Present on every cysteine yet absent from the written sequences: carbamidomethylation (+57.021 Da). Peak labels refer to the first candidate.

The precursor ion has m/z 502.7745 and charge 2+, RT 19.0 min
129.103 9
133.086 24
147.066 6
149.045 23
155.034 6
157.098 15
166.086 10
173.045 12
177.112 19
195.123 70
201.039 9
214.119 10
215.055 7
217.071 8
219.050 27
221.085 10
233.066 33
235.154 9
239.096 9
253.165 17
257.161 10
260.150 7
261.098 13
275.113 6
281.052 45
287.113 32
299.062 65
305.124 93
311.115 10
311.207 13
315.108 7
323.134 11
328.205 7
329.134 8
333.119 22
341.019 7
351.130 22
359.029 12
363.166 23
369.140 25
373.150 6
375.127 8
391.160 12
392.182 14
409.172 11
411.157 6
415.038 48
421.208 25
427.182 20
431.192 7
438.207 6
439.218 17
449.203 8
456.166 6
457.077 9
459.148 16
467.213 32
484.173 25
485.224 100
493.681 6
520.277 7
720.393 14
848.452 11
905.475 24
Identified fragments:
- y(1), 166.086
- y(3), 392.182
- y(4), 520.277
- y(6), 720.393
- y(8), 848.452
- y(9), 905.475
- b(2), 157.098
- b(3), 214.119
- a(2), 129.103
Matches:
1) VGGASLKPEF, probability 90%
PTMs: none; Molecular formula: C46H73N11O14; Share of listed intensity explained: 9%; Bonds covered: 7 of 9; Stretches of unproven order: S5-L6, P8-E9

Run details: This one is from Homo sapiens. Experimental condition: strain: A375; material: melanoma cells; extract: MHC class I immunopeptides (mild acid elution); method: Orbitrap Astral, data dependent acquisition. No digest: the peptides were measured without adding a protease. Fragmentation mode: HCD.